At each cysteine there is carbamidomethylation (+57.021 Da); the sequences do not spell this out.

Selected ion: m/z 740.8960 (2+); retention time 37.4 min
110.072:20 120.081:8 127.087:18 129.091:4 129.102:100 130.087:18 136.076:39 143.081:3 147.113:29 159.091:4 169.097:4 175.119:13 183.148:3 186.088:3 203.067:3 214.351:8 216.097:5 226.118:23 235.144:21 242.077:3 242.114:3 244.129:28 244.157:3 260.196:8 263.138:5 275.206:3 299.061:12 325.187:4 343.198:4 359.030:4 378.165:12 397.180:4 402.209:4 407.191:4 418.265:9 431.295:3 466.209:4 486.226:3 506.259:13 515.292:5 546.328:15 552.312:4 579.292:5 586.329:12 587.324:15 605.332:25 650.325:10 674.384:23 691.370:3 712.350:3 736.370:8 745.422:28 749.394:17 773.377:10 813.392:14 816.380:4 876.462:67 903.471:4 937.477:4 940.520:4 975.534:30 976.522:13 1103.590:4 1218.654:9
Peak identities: 147.113 = y1 +K, 260.196 = y2 +I, 418.265 = y4 +SA, 546.328 = y6 +GA, 674.384 = y8 +GA, 745.422 = y9 +A, 876.462 = y10 +M, 975.534 = y11 +V, 552.312 = y12++ +K, 1218.654 = y13 +D, 691.370 = y14++ +Y, 263.138 = b2 +VY, 378.165 = b3 +D, 506.259 = b4 +K, 605.332 = b5 +V, 736.370 = b6 +M, 129.102 = y1-H2O, 130.087 = y1-NH3, 587.324 = b5-H2O, 235.144 = a2, 186.088 = int GAG, 216.097 = int GAS, 244.129 = int DK, 343.198 = int DKV, 407.191 = int YDK, 136.076 = imm(Y)
Sequence: VYDKVMAGAGASAIK
Conf.: confident
Mass error: +1.3 ppm
Matched intensity: 66%
Bonds covered: 11 of 14
Protein match: long-chain-fatty-acid--CoA ligase (DPMN_041282, A0A9D4CYI0)
Measured neutral mass: 1479.777 Da

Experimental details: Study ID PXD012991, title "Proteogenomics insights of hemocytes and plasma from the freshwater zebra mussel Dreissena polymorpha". Sample origin: Dreissena polymorpha. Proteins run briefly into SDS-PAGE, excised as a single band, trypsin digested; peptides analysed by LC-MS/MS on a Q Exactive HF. Proteins were cut into peptides with trypsin.